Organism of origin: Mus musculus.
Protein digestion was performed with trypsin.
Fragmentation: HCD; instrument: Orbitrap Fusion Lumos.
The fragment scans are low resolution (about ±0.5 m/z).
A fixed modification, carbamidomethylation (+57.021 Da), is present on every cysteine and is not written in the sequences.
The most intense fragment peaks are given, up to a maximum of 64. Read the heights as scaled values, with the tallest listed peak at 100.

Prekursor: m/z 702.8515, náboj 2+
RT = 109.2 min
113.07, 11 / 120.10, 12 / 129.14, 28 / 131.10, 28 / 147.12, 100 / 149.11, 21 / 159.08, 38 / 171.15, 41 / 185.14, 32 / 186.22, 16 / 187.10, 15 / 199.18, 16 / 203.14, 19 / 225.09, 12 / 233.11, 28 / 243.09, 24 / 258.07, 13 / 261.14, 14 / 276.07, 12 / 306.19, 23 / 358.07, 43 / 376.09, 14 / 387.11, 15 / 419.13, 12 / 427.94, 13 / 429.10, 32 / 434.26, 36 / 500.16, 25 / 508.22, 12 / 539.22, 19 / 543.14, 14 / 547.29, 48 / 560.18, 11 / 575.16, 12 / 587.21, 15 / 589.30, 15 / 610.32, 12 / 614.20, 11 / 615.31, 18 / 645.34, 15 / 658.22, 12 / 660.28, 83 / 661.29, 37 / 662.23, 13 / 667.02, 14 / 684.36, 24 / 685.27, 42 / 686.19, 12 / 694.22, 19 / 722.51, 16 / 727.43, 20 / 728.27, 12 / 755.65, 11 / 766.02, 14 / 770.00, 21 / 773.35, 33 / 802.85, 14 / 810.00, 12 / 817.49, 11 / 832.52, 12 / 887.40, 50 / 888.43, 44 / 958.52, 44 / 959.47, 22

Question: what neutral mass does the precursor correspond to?
Multiplying (m/z − 1.00728) by 2 gives a neutral mass of 1403.688 Da.

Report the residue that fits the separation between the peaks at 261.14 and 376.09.
gap=114.95; residue=aspartate (D); residue mass=115.03

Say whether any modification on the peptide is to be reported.
None to report.

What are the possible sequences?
{"EMDAANILLQMR": "99%"}

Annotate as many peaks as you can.
306.19 (y(2) +MR), 434.26 (y(3) +Q), 547.29 (y(4) +L), 660.28 (y(5) +L), 773.35 (y(6) +I), 887.40 (y(7) +N), 958.52 (y(8) +A), 261.14 (b(2) +EM), 376.09 (b(3) +D), 243.09 (b(2)-H2O), 358.07 (b(3)-H2O), 429.10 (b(4)-H2O), 500.16 (b(5)-H2O), 614.20 (b(6)-H2O), 233.11 (a(2)), 419.13 (a(4)), 661.29 (y(5) iso1), 959.47 (y(8) iso1)

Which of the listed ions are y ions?
y2, y3, y4, y5, y6, y7 and y8.

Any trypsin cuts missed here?
None present.

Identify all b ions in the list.
b2 and b3.